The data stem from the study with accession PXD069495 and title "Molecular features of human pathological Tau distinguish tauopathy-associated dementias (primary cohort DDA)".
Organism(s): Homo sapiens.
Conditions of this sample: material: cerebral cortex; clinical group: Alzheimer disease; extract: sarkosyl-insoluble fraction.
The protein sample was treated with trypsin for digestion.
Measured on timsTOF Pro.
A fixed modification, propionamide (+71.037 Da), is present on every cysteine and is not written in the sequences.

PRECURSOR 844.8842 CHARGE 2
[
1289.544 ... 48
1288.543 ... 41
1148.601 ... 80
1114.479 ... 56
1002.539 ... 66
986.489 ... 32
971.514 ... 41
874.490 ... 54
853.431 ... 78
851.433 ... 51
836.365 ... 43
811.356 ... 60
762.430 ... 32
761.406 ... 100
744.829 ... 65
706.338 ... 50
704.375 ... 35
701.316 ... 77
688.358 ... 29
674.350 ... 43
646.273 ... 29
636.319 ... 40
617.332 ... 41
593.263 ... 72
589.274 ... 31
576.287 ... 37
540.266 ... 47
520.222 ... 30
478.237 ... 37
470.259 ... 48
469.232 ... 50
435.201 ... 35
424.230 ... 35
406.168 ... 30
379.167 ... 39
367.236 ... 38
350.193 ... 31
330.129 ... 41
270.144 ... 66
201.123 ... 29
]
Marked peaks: y4 (478.237), y5 +D (593.263), y6 +L (706.338), y9 +NM(+15.99)F (1114.479), y10 +C (1288.543), y11²⁺ +L (701.316), y12²⁺ +S (744.829), b2 +SL (201.123), b7 (836.365), b3-H2O (270.144), y10 M+1 (1289.544)
Plausible peptides:
1. SLSLCNM(+15.99)FLDEMAK	0.99
PTMs: oxidation on M7
Chemical formula: C71H117N17O24S3
Intensity explained: 31%
Source protein: Nck-associated protein 1 (NCKAP1, Q9Y2A7)
Location: 595-608
Protein's organism: Homo sapiens
Precursor neutral mass: 1687.754 Da
Residues whose order the peaks leave open: S1-L2, N6-M7, E11-K14